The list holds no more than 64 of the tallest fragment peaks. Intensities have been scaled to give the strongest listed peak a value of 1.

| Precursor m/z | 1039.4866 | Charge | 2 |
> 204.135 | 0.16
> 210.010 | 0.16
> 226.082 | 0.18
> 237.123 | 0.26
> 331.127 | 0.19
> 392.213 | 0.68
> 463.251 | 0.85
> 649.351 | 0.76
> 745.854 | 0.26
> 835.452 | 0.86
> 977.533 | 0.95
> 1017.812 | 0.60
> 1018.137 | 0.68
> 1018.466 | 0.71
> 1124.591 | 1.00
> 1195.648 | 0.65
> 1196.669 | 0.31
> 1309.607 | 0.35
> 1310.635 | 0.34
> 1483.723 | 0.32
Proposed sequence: TYSNEC[Carbamidomethyl]QAFAASVSVASTGK
Reliability: 0.90
Modified residues: carbamidomethylation on C6
Theoretical neutral mass: 2076.9422 Da
Bond coverage: 9 of 19
Residues the ladder does not order: T1-E5, C6-Q7, S12-V13, S14-V15, S17-T18, G19-K20
Fragment assignments: 204.135 is y2; 237.123 is a2; 331.127 is SNE internal; 392.213 is y4; 463.251 is y5; 649.351 is y7; 835.452 is y9; 977.533 is y11; 1124.591 is y12; 1195.648 is y13; 1483.723 is y15

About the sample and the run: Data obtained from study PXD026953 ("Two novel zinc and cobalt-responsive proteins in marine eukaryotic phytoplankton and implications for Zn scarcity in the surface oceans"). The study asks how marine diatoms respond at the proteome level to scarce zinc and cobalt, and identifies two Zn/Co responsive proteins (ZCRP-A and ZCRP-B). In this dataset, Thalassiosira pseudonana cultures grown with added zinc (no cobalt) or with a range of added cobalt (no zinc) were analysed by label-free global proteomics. Log-phase biomass pooled from duplicate cultures; SDS/HEPES lysis, DTT/iodoacetamide, magnetic bead (SP3-like) cleanup, overnight trypsin digestion; reverse-phase LC-MS/MS on a Q Exactive, technical triplicate injections, spectral counting. Experimental condition: organism: Thalassiosira pseudonana; strain: CCMP1335; material: whole cells; treatment: zinc added (no cobalt); time: log phase; medium: EDTA-buffered trace metal seawater medium. The peptides come from proteins digested with trypsin. The peptides were measured on Q Exactive.